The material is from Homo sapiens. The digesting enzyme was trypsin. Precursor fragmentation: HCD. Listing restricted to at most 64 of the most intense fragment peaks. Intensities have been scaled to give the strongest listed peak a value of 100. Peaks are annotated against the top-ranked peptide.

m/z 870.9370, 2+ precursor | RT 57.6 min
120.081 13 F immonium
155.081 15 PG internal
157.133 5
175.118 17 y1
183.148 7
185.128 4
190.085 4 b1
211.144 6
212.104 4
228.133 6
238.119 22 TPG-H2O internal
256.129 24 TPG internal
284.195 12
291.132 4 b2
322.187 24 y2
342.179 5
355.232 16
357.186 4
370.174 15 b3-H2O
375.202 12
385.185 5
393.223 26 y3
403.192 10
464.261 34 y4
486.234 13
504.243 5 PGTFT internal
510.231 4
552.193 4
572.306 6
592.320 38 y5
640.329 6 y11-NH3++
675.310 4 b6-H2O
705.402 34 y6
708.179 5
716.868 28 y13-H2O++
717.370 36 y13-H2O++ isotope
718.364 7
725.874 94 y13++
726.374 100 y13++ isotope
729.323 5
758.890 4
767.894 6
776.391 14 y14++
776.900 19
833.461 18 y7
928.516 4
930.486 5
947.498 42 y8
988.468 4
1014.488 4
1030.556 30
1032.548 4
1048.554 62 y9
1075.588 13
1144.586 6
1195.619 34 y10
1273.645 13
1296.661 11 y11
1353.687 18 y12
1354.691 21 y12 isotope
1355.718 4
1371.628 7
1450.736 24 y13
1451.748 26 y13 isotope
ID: (ac)-FTPGTFTNQIQAAFR
Conf.: 0.99
Competing matches: none in contention
Molecular formula: C80H117N21O23; Monoisotopic mass: 1739.8631 Da; Error: -2.1 ppm; Protein match: Small ribosomal subunit protein uS2 (RPSA, P08865)